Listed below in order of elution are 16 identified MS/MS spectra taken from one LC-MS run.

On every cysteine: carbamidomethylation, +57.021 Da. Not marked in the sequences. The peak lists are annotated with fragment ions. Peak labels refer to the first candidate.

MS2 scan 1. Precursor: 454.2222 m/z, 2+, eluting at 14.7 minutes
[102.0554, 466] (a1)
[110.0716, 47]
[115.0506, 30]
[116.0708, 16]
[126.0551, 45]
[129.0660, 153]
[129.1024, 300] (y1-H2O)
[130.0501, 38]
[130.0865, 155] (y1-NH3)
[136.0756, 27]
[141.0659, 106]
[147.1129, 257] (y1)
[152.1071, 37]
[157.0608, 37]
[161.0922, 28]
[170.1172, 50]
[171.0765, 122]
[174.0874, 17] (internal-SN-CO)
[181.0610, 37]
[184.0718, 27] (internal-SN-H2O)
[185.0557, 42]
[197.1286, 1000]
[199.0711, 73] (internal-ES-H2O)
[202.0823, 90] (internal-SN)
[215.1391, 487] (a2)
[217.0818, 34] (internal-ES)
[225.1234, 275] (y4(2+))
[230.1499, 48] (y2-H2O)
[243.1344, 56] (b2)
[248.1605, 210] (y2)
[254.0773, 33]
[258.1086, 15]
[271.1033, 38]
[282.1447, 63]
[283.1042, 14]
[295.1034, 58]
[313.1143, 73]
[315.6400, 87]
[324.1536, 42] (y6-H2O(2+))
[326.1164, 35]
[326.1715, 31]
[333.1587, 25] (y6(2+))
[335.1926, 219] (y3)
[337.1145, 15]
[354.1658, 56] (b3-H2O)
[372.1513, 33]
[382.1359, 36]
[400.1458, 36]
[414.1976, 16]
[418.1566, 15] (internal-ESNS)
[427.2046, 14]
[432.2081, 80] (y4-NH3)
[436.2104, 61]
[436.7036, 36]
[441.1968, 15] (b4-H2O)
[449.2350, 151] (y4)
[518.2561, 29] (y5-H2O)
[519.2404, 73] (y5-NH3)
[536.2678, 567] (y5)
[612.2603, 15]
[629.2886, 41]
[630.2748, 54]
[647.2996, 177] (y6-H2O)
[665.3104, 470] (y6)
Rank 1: ELESNSTK
Chance of being right: 99%
Modified residues: none; Calculated mass: 906.4294 Da; Measured neutral mass: 906.430 Da

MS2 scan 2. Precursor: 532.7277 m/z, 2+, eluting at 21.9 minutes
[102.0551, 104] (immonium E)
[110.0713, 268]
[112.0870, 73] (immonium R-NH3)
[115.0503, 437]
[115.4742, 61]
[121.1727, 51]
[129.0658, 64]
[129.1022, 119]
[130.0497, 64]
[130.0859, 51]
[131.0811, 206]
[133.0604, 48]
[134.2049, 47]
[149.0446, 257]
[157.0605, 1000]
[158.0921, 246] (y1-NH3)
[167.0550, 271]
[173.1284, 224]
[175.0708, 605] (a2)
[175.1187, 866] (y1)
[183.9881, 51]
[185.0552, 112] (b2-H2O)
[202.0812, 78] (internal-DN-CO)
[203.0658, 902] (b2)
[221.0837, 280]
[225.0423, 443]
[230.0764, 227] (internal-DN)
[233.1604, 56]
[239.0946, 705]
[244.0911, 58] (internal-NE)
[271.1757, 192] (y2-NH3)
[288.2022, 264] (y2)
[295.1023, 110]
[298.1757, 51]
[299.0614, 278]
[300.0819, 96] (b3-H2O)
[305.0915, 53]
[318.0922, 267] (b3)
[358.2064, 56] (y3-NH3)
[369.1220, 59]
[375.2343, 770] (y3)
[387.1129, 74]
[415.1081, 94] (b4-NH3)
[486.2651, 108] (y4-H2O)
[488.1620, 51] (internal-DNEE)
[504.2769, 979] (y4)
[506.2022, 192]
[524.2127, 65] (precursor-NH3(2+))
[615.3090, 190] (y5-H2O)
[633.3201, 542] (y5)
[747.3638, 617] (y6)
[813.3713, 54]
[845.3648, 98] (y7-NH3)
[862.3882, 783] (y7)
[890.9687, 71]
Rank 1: SDDNEESLR
Chance of being right: 99%
Modified residues: none; Calculated mass: 1063.4418 Da; Species: Brugia malayi; Measured neutral mass: 1063.441 Da

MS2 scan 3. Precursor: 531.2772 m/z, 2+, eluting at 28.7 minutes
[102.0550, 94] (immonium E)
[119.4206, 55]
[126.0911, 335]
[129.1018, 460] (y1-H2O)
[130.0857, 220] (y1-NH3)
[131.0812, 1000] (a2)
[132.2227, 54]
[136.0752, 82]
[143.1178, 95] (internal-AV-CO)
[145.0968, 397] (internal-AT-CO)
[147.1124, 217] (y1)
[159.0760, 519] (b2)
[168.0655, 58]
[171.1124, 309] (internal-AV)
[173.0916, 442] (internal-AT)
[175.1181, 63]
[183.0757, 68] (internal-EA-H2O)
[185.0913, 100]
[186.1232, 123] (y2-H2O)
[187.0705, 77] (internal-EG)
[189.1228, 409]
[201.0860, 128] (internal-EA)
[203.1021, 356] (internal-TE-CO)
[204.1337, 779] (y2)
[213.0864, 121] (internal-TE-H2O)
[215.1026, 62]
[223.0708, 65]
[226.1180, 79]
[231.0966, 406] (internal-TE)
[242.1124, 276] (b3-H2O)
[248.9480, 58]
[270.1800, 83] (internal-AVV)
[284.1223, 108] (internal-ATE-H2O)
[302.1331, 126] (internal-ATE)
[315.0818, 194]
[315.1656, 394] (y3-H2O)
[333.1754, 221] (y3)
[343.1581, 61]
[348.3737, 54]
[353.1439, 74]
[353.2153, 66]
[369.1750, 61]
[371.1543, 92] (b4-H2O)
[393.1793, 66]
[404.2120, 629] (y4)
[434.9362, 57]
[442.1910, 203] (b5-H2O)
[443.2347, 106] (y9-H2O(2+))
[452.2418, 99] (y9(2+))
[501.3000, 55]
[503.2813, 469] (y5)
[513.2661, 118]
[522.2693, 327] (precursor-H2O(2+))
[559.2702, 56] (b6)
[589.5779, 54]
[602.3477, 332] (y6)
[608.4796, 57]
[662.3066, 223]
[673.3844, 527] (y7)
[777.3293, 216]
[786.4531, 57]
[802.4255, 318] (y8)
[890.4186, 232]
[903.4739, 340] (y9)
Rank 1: SATEAVVAEGK
Chance of being right: 99%
Modified residues: none; Calculated mass: 1060.5401 Da; Species: Brugia malayi; Measured neutral mass: 1060.540 Da

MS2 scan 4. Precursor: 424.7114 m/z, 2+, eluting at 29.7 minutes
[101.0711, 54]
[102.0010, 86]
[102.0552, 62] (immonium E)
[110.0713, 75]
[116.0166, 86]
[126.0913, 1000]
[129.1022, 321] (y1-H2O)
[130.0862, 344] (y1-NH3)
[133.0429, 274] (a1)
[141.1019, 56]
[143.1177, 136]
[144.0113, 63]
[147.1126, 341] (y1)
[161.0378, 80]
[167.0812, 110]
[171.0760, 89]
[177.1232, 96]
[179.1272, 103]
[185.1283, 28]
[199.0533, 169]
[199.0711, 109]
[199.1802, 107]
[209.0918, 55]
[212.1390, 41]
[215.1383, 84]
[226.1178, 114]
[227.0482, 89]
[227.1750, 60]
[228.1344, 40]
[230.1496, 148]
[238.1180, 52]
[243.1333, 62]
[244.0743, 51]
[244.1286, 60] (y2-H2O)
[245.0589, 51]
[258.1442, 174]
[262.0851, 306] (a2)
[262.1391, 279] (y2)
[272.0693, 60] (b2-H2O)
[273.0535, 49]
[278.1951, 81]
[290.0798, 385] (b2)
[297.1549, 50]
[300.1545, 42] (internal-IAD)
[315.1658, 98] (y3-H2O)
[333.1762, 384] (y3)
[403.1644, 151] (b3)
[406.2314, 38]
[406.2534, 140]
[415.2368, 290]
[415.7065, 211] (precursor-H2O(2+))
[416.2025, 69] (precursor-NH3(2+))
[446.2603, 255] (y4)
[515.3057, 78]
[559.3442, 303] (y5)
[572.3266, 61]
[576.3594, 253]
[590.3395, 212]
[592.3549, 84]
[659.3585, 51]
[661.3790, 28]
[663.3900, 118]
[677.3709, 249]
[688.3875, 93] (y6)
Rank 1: CEIIADK
Chance of being right: 99%
Modified residues: only the fixed ones; Calculated mass: 847.4110 Da; Measured neutral mass: 847.408 Da

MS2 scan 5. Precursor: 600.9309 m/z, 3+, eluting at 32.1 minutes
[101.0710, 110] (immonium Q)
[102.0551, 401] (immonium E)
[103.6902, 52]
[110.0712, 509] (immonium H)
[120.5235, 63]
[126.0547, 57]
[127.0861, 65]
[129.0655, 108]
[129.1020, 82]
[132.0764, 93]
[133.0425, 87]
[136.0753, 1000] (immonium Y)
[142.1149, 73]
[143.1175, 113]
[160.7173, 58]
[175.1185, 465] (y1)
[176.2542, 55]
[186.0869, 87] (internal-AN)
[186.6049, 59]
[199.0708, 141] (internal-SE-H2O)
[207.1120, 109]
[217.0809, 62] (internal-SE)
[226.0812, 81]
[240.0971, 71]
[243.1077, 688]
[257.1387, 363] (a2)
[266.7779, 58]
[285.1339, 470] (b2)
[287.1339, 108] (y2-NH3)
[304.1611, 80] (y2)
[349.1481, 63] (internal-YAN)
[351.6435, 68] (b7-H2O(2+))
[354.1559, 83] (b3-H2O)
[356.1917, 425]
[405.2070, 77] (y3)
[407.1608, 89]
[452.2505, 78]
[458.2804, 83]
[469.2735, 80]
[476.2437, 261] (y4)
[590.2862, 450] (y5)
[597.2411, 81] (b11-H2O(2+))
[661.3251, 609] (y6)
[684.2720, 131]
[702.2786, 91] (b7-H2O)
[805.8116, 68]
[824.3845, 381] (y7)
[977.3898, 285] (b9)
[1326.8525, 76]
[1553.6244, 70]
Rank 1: HFSSSSSEQYANATER
Chance of being right: 99%
Modified residues: none; Calculated mass: 1799.7711 Da; Species: Brugia malayi; Measured neutral mass: 1799.771 Da

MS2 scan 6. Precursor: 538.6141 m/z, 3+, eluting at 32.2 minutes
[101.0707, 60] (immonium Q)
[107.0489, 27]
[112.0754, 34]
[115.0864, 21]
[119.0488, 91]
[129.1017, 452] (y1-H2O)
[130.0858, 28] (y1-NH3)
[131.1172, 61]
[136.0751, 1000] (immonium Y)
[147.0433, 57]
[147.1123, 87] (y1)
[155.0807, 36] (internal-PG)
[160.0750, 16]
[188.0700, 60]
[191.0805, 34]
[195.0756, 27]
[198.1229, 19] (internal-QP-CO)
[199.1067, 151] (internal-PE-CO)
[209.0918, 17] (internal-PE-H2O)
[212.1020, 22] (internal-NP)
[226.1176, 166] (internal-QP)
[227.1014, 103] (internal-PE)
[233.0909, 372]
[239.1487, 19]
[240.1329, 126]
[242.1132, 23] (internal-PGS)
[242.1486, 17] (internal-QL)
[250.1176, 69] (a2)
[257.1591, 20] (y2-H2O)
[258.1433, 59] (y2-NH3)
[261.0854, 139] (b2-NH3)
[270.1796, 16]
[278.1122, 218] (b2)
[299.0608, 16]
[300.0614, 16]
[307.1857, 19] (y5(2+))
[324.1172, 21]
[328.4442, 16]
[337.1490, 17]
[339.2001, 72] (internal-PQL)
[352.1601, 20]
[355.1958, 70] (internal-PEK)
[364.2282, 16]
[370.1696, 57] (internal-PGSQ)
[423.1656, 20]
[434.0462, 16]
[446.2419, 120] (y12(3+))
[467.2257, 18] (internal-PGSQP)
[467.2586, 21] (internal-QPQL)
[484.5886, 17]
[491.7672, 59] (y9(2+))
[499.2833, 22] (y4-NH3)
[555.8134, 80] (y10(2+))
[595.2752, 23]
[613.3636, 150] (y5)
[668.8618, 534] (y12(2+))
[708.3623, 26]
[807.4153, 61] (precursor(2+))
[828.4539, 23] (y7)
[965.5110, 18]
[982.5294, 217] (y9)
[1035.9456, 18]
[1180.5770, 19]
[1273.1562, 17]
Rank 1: YNPEKPGSQPQLQK
Chance of being right: 90%
Modified residues: none; Calculated mass: 1612.8209 Da; Species: Brugia malayi; Measured neutral mass: 1612.820 Da

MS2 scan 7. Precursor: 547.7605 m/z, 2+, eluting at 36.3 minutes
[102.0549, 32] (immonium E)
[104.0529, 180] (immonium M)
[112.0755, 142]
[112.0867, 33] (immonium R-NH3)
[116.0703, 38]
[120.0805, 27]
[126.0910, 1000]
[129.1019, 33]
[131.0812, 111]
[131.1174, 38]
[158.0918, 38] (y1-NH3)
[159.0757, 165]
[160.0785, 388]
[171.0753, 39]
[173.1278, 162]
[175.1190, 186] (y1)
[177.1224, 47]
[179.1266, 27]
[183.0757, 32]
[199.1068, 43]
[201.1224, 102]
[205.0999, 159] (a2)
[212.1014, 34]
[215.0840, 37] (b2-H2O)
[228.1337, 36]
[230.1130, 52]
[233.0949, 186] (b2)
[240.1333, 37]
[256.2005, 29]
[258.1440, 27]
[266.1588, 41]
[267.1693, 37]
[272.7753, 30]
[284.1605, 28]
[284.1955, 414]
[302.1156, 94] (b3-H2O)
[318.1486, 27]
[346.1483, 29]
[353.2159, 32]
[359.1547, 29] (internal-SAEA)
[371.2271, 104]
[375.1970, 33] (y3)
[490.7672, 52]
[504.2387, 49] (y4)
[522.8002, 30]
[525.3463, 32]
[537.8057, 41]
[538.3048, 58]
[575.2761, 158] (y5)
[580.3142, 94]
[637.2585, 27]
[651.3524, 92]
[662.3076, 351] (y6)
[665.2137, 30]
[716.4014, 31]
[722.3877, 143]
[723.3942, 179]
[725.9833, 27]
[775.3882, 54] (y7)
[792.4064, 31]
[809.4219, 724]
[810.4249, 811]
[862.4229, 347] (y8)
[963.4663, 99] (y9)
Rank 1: MTSLSAEAER
Chance of being right: 99%
Modified residues: none; Calculated mass: 1093.5074 Da; Species: Brugia malayi; Measured neutral mass: 1093.506 Da

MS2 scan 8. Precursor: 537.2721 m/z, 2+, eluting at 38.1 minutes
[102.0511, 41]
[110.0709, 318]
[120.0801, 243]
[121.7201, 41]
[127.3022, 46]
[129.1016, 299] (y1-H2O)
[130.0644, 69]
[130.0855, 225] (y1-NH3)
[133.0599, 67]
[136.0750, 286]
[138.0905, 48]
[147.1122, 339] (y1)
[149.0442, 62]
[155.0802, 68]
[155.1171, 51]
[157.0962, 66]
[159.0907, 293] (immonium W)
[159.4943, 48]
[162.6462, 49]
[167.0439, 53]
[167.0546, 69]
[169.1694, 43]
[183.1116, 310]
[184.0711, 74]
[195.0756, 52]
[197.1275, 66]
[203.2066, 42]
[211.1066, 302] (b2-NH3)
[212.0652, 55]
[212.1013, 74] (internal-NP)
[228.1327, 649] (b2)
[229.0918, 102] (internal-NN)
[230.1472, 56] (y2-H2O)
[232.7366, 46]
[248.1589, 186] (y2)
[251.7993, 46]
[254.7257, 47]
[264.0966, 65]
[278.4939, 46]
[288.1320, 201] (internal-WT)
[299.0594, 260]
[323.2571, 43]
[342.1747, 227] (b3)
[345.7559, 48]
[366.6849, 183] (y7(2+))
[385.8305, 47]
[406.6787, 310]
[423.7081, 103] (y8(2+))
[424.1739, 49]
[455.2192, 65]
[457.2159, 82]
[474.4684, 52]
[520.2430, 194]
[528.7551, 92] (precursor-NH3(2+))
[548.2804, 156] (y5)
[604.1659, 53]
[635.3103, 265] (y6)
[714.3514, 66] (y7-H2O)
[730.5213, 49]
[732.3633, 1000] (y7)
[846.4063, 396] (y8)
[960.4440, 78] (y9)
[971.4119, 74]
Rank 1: LNNPSGGWTK
Chance of being right: 99%
Modified residues: none; Calculated mass: 1072.5302 Da; Species: Brugia malayi; Measured neutral mass: 1072.530 Da

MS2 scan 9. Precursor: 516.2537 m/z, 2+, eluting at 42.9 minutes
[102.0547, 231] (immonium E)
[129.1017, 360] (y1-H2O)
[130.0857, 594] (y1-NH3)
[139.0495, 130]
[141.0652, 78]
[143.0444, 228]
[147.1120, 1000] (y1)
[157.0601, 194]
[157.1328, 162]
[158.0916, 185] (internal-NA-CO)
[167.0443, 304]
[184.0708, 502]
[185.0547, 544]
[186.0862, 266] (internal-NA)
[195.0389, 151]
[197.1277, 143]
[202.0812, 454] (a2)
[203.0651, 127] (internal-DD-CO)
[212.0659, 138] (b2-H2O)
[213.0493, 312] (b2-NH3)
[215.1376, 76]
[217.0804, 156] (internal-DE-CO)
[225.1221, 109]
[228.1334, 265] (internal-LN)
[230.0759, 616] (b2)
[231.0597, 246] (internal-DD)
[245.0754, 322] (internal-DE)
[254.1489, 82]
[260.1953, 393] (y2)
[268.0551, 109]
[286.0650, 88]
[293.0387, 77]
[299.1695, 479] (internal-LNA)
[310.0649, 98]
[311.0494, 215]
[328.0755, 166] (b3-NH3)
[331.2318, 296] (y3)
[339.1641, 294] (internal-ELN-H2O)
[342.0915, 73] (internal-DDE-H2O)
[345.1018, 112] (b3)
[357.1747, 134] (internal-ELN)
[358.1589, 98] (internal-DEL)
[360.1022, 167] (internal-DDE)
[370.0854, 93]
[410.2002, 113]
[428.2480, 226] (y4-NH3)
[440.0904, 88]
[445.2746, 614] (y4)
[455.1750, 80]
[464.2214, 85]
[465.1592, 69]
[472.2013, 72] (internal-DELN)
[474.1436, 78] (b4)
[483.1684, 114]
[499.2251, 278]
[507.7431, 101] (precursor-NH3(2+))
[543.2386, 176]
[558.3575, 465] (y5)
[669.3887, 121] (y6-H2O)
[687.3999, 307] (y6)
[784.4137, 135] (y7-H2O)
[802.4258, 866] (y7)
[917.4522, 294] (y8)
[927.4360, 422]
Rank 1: NDDELNAIK
Chance of being right: 99%
Modified residues: none; Calculated mass: 1030.4931 Da; Measured neutral mass: 1030.493 Da

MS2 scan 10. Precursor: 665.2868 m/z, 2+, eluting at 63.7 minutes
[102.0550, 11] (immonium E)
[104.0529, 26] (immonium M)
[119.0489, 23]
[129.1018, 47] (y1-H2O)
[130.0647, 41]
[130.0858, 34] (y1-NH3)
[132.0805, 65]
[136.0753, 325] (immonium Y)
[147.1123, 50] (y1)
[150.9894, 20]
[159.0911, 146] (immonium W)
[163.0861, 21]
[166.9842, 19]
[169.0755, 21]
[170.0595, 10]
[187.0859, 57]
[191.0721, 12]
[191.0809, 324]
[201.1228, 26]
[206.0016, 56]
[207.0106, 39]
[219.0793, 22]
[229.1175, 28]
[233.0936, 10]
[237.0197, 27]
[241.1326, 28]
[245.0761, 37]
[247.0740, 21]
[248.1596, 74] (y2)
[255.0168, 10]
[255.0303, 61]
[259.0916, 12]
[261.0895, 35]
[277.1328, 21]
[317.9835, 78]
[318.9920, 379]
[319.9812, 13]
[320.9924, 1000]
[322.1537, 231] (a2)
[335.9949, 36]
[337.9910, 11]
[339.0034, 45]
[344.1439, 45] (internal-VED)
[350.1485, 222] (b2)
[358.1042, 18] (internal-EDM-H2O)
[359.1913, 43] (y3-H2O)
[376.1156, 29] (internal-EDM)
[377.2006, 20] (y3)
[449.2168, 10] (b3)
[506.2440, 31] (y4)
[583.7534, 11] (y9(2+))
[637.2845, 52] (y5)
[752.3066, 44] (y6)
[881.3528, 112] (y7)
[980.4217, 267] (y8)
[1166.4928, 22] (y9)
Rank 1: YWVEDMEETK
Chance of being right: 99%
Modified residues: none; Calculated mass: 1328.5595 Da; Species: Brugia malayi; Measured neutral mass: 1328.559 Da

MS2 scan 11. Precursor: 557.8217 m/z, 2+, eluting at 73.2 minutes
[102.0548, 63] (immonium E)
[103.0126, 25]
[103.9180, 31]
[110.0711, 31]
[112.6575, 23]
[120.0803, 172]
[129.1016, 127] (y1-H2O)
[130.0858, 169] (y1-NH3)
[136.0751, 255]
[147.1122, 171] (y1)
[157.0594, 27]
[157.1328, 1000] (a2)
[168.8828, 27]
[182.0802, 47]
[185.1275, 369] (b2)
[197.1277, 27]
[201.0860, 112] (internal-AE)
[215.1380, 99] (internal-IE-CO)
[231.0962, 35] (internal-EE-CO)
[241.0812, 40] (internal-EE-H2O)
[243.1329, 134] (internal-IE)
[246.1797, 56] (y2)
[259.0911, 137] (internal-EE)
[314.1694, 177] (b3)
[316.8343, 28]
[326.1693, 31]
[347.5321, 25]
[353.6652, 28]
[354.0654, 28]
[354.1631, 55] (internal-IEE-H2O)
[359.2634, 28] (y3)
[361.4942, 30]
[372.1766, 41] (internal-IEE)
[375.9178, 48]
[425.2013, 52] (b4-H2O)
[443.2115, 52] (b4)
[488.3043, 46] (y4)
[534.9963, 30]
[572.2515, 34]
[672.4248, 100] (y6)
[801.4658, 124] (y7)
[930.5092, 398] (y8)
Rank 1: AIEEIAEIVK
Chance of being right: 99%
Modified residues: none; Calculated mass: 1113.6281 Da; Species: Brugia malayi; Measured neutral mass: 1113.629 Da

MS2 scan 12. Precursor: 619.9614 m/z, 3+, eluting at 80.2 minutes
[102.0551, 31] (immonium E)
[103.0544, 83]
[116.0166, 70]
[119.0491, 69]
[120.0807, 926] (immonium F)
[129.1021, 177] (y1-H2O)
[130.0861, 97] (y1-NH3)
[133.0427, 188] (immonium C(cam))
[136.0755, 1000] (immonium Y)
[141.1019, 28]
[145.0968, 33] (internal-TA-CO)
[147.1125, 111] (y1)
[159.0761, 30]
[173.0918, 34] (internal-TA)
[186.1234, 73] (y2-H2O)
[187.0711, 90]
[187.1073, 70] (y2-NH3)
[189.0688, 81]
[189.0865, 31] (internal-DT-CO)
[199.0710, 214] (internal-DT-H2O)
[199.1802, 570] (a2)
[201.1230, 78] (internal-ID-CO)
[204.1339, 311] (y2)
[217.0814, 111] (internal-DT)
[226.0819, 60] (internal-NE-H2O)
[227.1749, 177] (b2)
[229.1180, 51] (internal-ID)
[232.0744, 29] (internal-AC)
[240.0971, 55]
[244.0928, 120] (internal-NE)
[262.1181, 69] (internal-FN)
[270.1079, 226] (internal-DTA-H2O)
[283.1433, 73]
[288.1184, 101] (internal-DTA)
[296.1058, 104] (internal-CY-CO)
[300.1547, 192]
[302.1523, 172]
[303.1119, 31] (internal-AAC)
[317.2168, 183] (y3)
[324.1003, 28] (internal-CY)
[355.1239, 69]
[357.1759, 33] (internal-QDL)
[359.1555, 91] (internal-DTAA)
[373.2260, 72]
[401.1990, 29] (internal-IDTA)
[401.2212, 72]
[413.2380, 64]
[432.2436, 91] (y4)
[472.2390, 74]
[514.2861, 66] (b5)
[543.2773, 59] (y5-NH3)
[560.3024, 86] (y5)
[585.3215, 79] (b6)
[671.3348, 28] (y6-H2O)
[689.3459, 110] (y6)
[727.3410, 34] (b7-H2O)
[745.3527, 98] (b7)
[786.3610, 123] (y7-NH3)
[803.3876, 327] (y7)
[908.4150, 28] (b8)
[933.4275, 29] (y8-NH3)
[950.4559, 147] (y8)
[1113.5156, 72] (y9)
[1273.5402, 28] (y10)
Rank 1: LIDTAACYFNEQDLGK
Chance of being right: 99%
Modified residues: only the fixed ones; Calculated mass: 1856.8615 Da; Species: Brugia malayi; Measured neutral mass: 1856.862 Da

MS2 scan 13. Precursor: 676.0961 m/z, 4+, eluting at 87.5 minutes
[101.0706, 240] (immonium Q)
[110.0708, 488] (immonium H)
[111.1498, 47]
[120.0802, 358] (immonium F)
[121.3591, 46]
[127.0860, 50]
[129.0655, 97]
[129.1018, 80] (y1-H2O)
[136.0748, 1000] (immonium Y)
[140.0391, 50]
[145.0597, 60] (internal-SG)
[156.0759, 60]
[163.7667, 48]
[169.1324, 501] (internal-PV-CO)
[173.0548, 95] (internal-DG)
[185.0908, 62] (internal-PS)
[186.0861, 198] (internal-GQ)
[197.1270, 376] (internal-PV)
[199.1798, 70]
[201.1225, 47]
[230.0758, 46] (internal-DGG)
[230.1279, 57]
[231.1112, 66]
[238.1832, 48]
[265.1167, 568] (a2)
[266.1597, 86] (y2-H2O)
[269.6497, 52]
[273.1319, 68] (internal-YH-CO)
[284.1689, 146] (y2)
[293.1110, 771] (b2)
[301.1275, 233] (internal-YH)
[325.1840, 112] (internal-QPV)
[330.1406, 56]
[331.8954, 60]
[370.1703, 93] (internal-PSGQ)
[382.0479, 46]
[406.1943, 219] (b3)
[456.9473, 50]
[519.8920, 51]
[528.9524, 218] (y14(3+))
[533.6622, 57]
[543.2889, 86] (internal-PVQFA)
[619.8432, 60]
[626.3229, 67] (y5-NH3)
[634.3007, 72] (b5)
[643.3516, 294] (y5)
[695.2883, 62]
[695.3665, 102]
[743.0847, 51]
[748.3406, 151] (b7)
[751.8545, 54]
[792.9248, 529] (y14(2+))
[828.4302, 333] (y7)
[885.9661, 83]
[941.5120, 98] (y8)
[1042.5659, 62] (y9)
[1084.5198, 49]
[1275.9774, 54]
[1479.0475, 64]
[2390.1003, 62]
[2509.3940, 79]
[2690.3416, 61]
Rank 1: YEILDGGPSGQPVQFATIGQPVYHK
Chance of being right: 90%
Modified residues: none; Calculated mass: 2700.3548 Da; Species: Brugia malayi; Measured neutral mass: 2700.355 Da

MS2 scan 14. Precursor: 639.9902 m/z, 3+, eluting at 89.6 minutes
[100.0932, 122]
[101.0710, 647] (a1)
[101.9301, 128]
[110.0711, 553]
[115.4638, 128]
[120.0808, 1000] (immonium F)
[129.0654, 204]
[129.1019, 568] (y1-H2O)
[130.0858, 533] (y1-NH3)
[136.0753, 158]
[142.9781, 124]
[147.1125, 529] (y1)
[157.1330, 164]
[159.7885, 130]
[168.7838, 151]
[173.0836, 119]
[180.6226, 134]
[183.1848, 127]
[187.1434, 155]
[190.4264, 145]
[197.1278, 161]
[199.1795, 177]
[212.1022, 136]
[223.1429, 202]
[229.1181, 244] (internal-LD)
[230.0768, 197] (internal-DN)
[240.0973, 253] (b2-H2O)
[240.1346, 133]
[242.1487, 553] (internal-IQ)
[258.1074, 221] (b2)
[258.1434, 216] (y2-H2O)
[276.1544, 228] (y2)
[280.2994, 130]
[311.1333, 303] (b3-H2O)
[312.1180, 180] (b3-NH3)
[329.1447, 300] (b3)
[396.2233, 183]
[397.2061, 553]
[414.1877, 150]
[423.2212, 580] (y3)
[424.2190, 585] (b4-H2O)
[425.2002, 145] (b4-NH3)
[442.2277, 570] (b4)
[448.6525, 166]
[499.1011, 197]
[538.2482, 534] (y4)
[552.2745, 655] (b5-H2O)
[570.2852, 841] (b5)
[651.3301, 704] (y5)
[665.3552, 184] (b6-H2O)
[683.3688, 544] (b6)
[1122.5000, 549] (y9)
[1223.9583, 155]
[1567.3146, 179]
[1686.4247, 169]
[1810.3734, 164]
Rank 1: QEAIQLLDNNQLDFEK
Chance of being right: 99%
Modified residues: none; Calculated mass: 1916.9480 Da; Measured neutral mass: 1916.949 Da

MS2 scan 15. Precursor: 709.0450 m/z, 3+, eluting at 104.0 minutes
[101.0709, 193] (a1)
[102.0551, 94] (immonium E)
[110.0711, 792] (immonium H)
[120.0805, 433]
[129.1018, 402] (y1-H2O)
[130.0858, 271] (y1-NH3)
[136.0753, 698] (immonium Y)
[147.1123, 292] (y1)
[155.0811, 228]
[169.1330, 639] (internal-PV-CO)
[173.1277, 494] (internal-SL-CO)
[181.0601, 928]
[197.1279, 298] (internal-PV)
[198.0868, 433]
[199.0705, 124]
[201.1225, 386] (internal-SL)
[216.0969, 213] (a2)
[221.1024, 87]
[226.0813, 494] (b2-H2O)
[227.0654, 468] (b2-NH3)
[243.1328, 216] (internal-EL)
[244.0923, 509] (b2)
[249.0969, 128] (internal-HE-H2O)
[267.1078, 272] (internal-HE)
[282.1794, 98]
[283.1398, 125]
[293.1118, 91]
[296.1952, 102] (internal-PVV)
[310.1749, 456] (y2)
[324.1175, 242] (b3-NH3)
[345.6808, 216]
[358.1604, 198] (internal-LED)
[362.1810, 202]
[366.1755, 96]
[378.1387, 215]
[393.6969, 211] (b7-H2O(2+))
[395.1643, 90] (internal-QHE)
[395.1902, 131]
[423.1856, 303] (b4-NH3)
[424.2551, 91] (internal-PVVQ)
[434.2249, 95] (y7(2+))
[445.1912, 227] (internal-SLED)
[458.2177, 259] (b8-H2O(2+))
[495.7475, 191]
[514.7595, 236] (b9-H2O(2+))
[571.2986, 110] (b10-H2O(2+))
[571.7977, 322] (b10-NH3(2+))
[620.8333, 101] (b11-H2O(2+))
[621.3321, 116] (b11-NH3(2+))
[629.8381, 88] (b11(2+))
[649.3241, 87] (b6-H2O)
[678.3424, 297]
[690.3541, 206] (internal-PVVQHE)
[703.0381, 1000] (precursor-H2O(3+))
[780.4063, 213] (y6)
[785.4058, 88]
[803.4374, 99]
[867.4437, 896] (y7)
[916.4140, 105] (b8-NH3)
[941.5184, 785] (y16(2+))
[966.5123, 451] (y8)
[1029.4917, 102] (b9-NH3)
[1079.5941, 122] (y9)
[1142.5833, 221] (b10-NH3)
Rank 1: QDPVVQHELLVSLEDIYK
Chance of being right: 90%
Modified residues: none; Calculated mass: 2124.1103 Da; Species: Brugia malayi; Measured neutral mass: 2124.113 Da

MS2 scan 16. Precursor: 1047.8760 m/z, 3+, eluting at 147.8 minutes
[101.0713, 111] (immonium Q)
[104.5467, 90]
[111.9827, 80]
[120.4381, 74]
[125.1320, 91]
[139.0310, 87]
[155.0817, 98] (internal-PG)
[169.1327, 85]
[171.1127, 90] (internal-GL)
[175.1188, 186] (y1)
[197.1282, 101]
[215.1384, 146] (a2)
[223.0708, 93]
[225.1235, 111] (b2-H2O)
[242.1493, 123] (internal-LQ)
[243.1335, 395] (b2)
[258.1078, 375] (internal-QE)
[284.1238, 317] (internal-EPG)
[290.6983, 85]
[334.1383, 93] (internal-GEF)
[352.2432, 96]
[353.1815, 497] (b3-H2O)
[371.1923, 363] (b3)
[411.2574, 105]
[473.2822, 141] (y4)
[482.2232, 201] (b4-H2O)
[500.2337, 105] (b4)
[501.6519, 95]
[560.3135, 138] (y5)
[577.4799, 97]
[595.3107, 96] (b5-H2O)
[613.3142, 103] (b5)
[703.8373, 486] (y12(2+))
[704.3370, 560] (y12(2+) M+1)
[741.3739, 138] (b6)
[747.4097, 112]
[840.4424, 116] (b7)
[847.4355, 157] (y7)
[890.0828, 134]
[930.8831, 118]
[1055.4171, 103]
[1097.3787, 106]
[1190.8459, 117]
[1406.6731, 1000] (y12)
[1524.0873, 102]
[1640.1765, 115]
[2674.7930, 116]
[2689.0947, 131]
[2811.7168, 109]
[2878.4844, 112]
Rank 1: ELQEIQVGLEQLILEPGEFETWSNAIR
Chance of being right: 90%
Modified residues: none; Calculated mass: 3140.6030 Da; Measured neutral mass: 3140.606 Da

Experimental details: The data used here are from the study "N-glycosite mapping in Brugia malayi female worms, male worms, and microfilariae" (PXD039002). Source species: Brugia malayi. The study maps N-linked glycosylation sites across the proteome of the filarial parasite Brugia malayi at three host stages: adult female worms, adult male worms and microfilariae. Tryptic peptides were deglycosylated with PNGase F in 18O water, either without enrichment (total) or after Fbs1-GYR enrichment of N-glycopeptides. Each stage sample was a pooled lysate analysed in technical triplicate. Conditions of this sample: material: whole worms; time: adult female; treatment: PNGase F deglycosylation in 18O water; extract: total tryptic peptides (no enrichment). Protein cleavage by trypsin. The mass spectrometer used was Q Exactive, with HCD as the fragmentation method.